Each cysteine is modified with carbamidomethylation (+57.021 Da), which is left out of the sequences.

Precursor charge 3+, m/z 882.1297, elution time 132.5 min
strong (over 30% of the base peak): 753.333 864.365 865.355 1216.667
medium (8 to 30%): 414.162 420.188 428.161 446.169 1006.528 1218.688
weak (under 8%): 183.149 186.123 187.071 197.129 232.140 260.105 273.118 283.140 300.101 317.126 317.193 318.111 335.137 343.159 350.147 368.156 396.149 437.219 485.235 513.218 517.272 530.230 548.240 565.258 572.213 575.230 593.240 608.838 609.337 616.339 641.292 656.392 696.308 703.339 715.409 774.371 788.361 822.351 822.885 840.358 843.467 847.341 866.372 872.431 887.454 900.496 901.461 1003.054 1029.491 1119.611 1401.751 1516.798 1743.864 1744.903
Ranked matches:
- PGGSDVQFLQVDGKPLYQVVAEAAR [very strong]
Modifications: none
Chemical formula: C118H186N32O37
Matched intensity: 23%
Bond coverage: 13 of 24
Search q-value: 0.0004
Protein's organism: Cupriavidus metallidurans
Cleavage: one end was not made by the enzyme
Order taken from the database: P1-D5, V6-Q7, L9-Q10, D12-K14, A21-E22, A23-R25
Peak assignments:
y3: 317.193
int(DVQ): 343.159
b5-H2O: 396.149
b5: 414.162
y5: 517.272
y11 2+: 608.838
y11 2+ M+1: 609.337
y6: 616.339
b7: 641.292
y7: 715.409
b8: 788.361
y8: 843.467
b17 2+: 901.461
y9: 1006.528
b10: 1029.491
y10: 1119.611
y11: 1216.667
y14: 1516.798

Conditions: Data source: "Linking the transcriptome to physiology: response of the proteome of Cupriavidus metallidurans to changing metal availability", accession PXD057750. Origin (species): Cupriavidus metallidurans CH34. Cupriavidus metallidurans CH34 and its plasmid-free derivative AE104 were challenged with a toxic metal mix or starved of metals with EDTA and compared with untreated controls. Label-free bottom-up proteomics measured the proteome changes after 3 hours (1.5 cell duplications), in soluble and membrane fractions. Conditions of this sample: medium: Tris-buffered mineral salt medium with sodium gluconate. Digestion enzyme: trypsin. Spectra from Orbitrap Exploris 480, fragmentation method HCD.